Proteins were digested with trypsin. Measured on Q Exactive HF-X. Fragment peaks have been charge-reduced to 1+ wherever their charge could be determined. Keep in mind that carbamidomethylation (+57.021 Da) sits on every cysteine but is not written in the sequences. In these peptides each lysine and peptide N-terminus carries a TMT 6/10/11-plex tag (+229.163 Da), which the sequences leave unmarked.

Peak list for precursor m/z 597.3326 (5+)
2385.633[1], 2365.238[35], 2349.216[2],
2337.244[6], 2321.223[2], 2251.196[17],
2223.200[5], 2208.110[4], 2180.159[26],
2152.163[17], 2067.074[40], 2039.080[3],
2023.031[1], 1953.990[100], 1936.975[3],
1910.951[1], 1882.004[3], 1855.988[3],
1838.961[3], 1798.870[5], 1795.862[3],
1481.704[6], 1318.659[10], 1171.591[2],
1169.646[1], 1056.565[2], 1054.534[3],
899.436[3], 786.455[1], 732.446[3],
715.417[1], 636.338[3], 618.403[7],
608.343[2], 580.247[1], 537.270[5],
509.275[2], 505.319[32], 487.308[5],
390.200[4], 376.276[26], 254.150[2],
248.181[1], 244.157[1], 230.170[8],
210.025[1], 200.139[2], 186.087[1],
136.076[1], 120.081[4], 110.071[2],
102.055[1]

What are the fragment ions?
b12 at 1953.99 | b13 at 2067.07 | b16 at 2365.24 | y2 at 505.32 | b14 at 2180.16 | y1 at 376.28 | b15 at 2251.20 | a14 at 2152.16 | cleaved tag at 230.17 | y3 at 618.40 | a16 at 2337.24 | b10 at 1481.70 | y2-18 at 487.31 | b2 at 537.27 | a15 at 2223.20 | immonium F at 120.08 | b1 at 390.20 | a13 at 2039.08 | b6 at 1054.53 | b3 at 636.34 | b12-17 at 1936.98 | y4 at 732.45 | b11 at 1838.96 | a2 at 509.28 | a3 at 608.34 | y4-17 at 715.42 | immonium E at 102.06 | y2-18(2+) at 244.16 | int. AN at 186.09 | y5-17 at 786.46

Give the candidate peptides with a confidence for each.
{"CFVFDRPTNDKDLLANIEK": 0.99}

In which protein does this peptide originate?
Guanylate-binding protein 6 (GBP6, Q6ZN66), residues 233 to 251.

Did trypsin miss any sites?
After K11; 1 in total.

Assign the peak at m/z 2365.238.
The peak at m/z 2365.238 comes from b16, that is, the first 16 residues (CFVFDRPTNDKDLLAN), charge 1+.